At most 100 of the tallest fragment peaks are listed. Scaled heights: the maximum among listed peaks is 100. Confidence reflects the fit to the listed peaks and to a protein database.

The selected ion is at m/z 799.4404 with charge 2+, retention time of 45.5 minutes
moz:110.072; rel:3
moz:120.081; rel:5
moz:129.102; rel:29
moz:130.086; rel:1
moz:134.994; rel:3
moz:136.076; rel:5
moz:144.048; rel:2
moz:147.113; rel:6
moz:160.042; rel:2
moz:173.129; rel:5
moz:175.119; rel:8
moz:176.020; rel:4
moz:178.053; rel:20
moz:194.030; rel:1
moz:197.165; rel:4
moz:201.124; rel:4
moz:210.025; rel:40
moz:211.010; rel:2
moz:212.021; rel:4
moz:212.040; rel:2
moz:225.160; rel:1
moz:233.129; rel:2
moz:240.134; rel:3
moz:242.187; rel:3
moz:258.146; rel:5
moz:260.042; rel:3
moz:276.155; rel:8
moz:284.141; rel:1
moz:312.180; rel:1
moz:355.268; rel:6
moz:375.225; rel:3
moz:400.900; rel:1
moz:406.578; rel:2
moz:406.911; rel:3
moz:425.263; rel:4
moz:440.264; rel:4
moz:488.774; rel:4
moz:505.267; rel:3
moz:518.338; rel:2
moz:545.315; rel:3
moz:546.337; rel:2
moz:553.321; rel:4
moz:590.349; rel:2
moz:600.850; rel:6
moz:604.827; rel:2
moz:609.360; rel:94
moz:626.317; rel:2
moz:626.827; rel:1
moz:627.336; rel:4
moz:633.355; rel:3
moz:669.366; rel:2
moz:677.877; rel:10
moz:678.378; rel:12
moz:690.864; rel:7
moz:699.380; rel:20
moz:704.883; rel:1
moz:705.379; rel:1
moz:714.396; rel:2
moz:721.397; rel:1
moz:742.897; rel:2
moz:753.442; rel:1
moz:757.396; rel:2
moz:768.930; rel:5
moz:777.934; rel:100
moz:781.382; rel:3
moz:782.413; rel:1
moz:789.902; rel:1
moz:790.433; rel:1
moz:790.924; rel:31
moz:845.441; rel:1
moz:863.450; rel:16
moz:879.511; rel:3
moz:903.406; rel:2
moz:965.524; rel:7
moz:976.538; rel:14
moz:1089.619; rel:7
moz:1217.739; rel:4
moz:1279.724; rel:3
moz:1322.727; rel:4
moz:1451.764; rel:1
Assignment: LSPWIRPDSK[Carbamyl]VEK (strong, 85%)
Modified residues: carbamylation on K10
Formula: C72H116N20O21
Monoisotopic mass: 1596.8624 Da
Intensity explained: 23%
Bonds covered: 7 of 12
From protein: Protein arginine N-methyltransferase 5 (PRMT5, O14744)
Protein positions: 86-98
Neutral mass: 1596.866 Da
Residues the ladder does not order: P3-R6, P7-D8, S9-K10
Fragment ions:
- 129.10: y(1)-H2O
- 130.09: y(1)-NH3
- 147.11: y(1)
- 173.13: a(2)
- 201.12: b(2)
- 258.15: y(2)-H2O
- 276.16: y(2)
- 375.23: y(3)
- 633.36: y(5)
- 690.86: y(11)-NH3 2+
- 699.38: y(11) 2+
- 742.90: y(12) 2+
- 753.44: b(6)
- 790.43: parent-H2O 2+
- 790.92: parent-NH3 2+
- 845.44: y(7)
- 965.52: b(8)
- 1322.73: b(11)
- 1451.76: b(12)

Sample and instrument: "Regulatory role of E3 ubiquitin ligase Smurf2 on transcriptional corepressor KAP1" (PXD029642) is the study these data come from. Origin (species): Homo sapiens. Peptides were generated by digestion with trypsin. Tandem mass spectra were obtained on Q Exactive by means of HCD fragmentation.